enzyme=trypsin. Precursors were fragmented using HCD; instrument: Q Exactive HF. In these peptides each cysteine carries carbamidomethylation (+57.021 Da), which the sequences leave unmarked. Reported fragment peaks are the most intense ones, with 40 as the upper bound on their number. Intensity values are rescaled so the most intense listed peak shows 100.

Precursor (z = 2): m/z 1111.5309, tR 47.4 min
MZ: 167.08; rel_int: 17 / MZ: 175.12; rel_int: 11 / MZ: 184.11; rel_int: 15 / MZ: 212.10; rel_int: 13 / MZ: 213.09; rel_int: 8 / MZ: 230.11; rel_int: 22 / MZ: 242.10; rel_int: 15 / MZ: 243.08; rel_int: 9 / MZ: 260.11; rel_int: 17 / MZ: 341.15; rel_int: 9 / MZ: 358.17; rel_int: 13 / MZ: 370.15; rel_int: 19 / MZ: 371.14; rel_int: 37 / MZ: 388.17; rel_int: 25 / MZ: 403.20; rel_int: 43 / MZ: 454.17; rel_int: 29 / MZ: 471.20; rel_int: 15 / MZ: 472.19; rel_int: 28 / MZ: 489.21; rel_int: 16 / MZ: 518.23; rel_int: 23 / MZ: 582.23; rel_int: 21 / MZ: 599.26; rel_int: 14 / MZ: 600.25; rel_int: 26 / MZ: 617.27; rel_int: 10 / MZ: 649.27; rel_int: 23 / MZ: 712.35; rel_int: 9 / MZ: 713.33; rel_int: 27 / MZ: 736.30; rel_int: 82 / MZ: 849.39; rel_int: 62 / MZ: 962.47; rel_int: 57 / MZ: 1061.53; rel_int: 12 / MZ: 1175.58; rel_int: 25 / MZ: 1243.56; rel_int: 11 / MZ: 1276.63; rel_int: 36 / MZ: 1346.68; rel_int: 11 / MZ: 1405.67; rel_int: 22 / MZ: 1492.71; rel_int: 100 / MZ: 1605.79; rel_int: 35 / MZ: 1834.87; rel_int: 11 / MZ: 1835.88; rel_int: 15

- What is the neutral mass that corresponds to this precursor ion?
  2221.047 Da; that is (m/z − 1.00728) times 2.

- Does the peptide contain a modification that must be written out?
  No modification to report.

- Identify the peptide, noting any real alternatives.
  1. QMQTQISETNVILSMDNNR	99%

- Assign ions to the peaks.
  {"175.12": "y1", "212.10": "internal QT-H2O", "230.11": "internal QT", "242.10": "b2-H2O", "243.08": "b2-NH3", "260.11": "b2", "358.17": "internal QTQ", "370.15": "b3-H2O", "371.14": "b3-NH3", "388.17": "b3", "403.20": "y3", "471.20": "b4-H2O", "472.19": "b4-NH3", "489.21": "b4", "518.23": "y4", "599.26": "b5-H2O", "600.25": "b5-NH3", "617.27": "b5", "649.27": "y5", "712.35": "b6-H2O", "713.33": "b6-NH3", "736.30": "y6", "849.39": "y7", "962.47": "y8", "1061.53": "y9", "1175.58": "y10", "1243.56": "b11-NH3", "1276.63": "y11", "1405.67": "y12", "1492.71": "y13", "1605.79": "y14"}

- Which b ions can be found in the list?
  b2, b3, b4 and b5.

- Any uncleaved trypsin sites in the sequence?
  No, none.

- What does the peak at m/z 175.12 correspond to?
  m/z 175.12 is due to y1, that is, the last residue (R), charge 1+.

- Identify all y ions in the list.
  y1, y3, y4, y5, y6, y7, y8, y9, y10, y11, y12, y13 and y14.